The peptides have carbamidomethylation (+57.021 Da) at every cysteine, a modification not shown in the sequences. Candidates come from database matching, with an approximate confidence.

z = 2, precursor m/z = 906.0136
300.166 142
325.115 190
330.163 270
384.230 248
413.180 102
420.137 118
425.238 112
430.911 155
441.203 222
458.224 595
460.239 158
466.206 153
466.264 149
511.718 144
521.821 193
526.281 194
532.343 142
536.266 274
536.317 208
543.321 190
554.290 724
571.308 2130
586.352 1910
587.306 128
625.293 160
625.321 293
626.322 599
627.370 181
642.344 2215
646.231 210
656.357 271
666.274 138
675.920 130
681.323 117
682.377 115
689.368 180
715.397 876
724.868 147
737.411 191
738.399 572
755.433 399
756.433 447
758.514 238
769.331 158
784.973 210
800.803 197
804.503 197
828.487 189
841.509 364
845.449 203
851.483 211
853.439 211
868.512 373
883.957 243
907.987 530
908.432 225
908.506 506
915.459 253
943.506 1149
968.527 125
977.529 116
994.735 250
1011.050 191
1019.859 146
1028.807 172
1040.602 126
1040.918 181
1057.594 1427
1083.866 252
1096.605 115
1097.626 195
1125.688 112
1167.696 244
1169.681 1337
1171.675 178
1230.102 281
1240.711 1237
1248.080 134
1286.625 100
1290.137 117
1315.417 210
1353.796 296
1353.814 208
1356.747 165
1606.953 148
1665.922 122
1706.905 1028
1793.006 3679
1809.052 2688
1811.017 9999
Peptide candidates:
1. QDK(hib)IAILDIEPQTLK 0.90
Modified residues: hydroxyisobutyrylation on K3
Theoretical neutral mass: 1810.0088 Da
Cleavages seen: 8 of 14
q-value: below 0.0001
Protein's organism: Mus musculus
Observed mass: 1810.013 Da
Stretches of unproven order: Q1-K3, P11-K15
Annotated peaks:
ion	m/z
p	1811.017
b5	642.344
b4	571.308
y5	586.352
y10	1169.681
y11	1240.711
y8	943.506
y6	715.397
b3	458.224
b6-NH3	738.399
b6	755.433
b7	868.512
y12	1353.796
b5-NH3	625.321
b7-NH3	851.483
b6-H2O	737.411
y7	828.487
y14-NH3	1665.922

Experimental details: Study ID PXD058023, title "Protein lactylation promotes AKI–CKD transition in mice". Derived from Mus musculus. The proteins underwent trypsin digestion. Instrument: timsTOF Pro. Fragments with a clear isotope pattern were recalculated as singly charged ions.